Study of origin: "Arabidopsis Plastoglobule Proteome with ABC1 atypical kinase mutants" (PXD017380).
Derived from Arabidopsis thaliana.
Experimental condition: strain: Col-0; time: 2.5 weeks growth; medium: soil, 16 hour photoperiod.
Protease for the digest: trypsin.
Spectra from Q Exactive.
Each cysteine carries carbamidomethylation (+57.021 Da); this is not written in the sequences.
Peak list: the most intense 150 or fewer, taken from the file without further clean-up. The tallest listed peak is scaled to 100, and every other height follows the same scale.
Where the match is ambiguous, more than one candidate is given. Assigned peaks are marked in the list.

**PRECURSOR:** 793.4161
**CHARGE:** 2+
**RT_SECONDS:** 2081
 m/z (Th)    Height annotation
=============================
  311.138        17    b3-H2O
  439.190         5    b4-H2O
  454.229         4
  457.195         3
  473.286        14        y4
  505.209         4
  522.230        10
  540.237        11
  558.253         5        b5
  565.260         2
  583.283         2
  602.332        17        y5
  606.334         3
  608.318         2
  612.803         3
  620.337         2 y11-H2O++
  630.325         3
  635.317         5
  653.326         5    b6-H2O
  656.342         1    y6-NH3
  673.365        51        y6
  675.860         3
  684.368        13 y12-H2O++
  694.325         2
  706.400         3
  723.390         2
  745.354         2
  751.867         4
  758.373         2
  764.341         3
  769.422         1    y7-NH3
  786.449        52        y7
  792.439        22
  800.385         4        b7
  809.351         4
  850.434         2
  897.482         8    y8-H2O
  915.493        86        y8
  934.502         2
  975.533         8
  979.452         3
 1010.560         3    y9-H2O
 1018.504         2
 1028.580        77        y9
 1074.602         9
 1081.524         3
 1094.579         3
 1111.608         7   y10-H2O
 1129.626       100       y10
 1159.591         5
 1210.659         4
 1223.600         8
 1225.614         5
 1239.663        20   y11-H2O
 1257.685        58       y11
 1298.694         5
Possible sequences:
#1 EAQQTLEIAEANLR (0.99)
Chemical formula: C66H112N20O25; Calculated mass: 1584.8107 Da; Mass error: +4.3 ppm; Cleavages seen: 8 of 13; Peptide ends: one end was not made by the enzyme